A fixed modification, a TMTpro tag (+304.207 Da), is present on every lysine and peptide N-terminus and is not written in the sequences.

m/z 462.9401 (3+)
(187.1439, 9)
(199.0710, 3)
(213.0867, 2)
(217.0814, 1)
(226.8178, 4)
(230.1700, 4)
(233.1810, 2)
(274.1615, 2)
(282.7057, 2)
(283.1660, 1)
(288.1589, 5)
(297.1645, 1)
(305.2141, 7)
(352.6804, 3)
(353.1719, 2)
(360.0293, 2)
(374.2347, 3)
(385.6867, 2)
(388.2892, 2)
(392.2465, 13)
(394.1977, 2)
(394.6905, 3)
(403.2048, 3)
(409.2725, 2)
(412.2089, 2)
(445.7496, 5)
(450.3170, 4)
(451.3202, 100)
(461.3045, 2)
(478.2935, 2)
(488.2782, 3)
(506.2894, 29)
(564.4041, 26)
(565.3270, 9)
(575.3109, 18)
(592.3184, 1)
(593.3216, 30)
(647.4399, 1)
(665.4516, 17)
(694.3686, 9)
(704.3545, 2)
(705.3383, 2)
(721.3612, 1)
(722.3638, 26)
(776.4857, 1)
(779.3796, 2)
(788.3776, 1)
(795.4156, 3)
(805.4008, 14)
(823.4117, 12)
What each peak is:
- 451.3202: y1 +K
- 564.4041: y2 +I
- 282.7057: y2++
- 665.4516: y3 +T
- 392.2465: b1 +S
- 506.2894: b2 +N
- 593.3216: b3 +S
- 722.3638: b4 +E
- 823.4117: b5 +T
- 647.4399: y3-H2O
- 776.4857: y4-H2O
- 488.2782: b2-H2O
- 575.3109: b3-H2O
- 704.3545: b4-H2O
- 705.3383: b4-NH3
- 805.4008: b5-H2O
- 478.2935: a2
- 565.3270: a3
- 694.3686: a4
- 795.4156: a5
- 199.0710: int SE-H2O
- 217.0814: int SE
- 305.2141: tag ion
Peptide matches:
- SNSETIK - very high
Formula: C47[13C]14H105N11[15N]4O20
Calculated monoisotopic mass: 1385.8011 Da
Cleavages seen: 6 of 6
Neutral mass: 1385.798 Da
Residues the ladder does not order: none

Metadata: Proteins were proteolysed with trypsin. Analysis was carried out on Orbitrap Fusion Lumos.